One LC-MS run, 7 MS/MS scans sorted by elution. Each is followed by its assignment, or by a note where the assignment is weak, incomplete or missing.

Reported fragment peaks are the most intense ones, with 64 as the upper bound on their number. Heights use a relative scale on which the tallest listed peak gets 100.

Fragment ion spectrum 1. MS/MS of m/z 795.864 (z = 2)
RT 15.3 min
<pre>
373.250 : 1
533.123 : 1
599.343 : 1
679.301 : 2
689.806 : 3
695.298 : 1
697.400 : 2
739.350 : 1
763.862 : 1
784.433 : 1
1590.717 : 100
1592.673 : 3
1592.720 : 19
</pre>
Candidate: RLAEQVSSY(+79.97)NESK (0.50); or RLAEQVSS(+79.97)YNESK (0.30); or RLAEQVSSYNES(+79.97)K (0.05)
These differ only in where the modification sits.
Annotated peaks under the best match:
679.301: b11²⁺
697.400: b6
784.433: b7
1590.717: precursor

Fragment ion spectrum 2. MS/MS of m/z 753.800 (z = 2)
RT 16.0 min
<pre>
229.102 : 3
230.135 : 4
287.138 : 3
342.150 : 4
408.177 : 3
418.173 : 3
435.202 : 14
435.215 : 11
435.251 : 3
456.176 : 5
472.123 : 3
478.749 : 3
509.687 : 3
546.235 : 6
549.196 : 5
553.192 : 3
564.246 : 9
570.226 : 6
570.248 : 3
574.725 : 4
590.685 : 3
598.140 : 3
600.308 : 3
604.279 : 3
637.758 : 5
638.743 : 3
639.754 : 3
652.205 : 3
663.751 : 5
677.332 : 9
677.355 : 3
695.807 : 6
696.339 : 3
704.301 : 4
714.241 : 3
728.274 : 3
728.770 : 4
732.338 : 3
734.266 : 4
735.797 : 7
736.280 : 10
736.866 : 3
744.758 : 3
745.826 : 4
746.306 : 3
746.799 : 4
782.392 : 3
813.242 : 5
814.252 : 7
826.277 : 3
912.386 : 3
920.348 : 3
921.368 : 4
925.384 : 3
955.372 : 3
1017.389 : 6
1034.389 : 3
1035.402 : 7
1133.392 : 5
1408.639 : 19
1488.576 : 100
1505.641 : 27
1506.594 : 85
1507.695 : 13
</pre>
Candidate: QTENNY(+79.97)LEC(+57.02)QK (0.90)
Annotated peaks:
418.173: y3-NH3
435.202: y3
456.176: b4-NH3
546.235: y4-H2O
564.246: y4
570.226: b5-NH3
574.725: y8²⁺
677.332: y5
813.242: b6-NH3
920.348: y6
1017.389: y7-NH3
1034.389: y7
1506.594: precursor

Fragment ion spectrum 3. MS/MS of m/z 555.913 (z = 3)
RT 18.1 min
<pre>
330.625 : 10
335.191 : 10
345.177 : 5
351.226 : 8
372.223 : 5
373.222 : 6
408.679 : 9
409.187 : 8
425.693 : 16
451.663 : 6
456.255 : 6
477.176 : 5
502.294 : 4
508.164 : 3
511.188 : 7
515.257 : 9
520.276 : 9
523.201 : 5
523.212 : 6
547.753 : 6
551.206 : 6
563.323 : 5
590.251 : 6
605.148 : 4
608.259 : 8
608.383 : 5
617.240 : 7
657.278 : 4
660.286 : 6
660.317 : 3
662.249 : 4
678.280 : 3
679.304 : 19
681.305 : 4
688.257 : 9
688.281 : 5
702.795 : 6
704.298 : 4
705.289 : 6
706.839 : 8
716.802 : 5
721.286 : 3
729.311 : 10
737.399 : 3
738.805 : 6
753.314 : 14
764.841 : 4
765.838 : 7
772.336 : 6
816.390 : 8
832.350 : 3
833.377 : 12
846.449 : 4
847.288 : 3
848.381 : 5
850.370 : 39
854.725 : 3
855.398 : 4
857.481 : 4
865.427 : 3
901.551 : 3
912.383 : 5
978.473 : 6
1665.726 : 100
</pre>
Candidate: HAY(+79.97)VHKPYLY(+79.97)SK (0.99)
Annotated peaks:
408.679: b6²⁺
425.693: y6²⁺
477.176: y3
551.206: b4
590.251: y4
608.259: internal Y(+79.97)VHK
617.240: internal PYLY(+79.97)
688.257: b5
716.802: b10²⁺
729.311: y10²⁺
753.314: y5
764.841: y11²⁺
832.350: y6-H2O
850.370: y6
978.473: y7
1665.726: precursor

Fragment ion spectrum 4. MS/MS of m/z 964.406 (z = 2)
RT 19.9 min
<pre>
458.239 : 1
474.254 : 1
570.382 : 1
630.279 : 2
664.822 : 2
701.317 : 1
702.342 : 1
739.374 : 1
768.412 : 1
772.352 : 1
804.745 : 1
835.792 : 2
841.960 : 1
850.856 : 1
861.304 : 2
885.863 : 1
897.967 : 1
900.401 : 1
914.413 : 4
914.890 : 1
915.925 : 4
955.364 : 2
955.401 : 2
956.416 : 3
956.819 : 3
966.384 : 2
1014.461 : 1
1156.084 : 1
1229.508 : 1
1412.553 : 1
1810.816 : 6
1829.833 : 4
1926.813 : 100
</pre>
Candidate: ASATSVSS(+79.97)AGEQAAGDPEGR (0.35); or ASATSVS(+79.97)SAGEQAAGDPEGR (0.30); or ASATS(+79.97)VSSAGEQAAGDPEGR (0.15)
These differ only in where the modification sits.
Annotated peaks under the best match:
630.279: y6
701.317: y7
772.352: y8
955.401: precursor-H2O²⁺

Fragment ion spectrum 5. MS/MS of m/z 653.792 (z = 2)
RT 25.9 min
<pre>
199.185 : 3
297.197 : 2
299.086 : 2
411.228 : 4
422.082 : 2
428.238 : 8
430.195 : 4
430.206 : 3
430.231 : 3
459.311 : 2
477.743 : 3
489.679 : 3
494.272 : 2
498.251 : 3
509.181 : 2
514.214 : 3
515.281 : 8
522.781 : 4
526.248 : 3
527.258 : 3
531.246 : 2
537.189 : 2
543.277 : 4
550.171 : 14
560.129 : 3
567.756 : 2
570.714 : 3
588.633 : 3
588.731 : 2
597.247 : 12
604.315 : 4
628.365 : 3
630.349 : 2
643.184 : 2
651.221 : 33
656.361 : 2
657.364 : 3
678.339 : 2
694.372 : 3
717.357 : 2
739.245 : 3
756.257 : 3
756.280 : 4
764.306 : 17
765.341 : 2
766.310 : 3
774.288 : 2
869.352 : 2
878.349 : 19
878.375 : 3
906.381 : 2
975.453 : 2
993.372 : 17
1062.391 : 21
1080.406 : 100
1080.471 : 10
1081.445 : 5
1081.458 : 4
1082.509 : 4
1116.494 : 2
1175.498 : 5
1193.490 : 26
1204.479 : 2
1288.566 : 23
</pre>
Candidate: IISDNLTY(+79.97)C(+57.02)K (0.99)
Annotated peaks:
411.228: b4-H2O
430.195: internal ISDN
515.281: a5
526.248: b5-NH3
543.277: b5
550.171: y3
588.731: y9-NH3²⁺
597.247: y9²⁺
628.365: a6
651.221: y4
656.361: b6
764.306: y5
878.349: y6
993.372: y7
1062.391: y8-H2O
1080.406: y8
1193.490: y9

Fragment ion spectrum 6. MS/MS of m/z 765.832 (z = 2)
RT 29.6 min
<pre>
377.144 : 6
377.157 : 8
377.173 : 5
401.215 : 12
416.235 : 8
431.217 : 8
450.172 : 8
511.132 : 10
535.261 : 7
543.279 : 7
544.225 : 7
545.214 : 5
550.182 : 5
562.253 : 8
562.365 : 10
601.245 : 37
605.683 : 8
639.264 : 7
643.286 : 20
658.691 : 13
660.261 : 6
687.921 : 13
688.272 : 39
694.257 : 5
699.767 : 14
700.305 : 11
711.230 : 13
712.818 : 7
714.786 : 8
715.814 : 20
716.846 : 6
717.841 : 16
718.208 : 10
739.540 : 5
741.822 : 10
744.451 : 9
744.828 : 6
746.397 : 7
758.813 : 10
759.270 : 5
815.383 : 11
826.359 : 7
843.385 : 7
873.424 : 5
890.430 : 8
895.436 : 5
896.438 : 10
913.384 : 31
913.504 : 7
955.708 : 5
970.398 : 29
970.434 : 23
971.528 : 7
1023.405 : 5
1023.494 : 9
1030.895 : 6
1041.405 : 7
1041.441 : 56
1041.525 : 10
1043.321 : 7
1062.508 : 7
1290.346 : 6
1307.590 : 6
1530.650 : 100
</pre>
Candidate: MNMLAGPQPY(+79.97)GGSK (0.90)
Annotated peaks:
544.225: b5-NH3
601.245: b6-NH3
643.286: y12²⁺
688.272: y6
700.305: y13²⁺
716.846: precursor-H3PO4²⁺
826.359: b8-NH3
843.385: b8
913.384: y8
970.398: y9
1041.441: y10
1530.650: precursor

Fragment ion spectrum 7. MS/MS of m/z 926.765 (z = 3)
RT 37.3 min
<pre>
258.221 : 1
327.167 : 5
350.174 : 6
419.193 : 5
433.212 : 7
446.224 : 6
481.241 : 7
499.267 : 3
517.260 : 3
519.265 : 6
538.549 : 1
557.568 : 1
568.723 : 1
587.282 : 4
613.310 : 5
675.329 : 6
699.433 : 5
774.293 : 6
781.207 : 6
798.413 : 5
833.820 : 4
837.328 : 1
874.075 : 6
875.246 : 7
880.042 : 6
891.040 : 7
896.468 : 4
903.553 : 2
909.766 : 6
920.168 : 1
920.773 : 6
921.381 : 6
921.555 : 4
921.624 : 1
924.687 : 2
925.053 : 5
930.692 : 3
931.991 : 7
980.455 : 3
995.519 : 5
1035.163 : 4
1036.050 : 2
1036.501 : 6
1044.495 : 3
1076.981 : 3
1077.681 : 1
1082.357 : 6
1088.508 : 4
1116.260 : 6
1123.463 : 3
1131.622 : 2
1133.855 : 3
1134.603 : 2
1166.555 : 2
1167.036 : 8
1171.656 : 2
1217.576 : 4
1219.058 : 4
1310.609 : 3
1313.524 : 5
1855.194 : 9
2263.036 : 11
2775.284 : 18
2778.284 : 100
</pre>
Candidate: SASVTASSES(+79.97)PVEIQNPYLHVEPEK (0.75); or SASVTASS(+79.97)ESPVEIQNPYLHVEPEK (0.05); or SASVTAS(+79.97)SESPVEIQNPYLHVEPEK (0.05)
These differ only in where the modification sits.
Annotated peaks under the best match:
327.167: b4-H2O
446.224: b5
517.260: b6
613.310: y10²⁺
798.413: y13²⁺
874.075: y23³⁺
896.468: y15²⁺
920.773: precursor-H2O³⁺
1044.495: y17²⁺
1167.036: y20²⁺
1217.576: y21²⁺
1310.609: y23²⁺
2778.284: precursor

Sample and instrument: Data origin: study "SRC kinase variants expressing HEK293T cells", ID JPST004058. Species sampled: Homo sapiens. Sample conditions: strain: HEK293T; material: cell lysate; extract: TiO2 phosphopeptide enrichment. Peptides were generated by digestion with trypsin.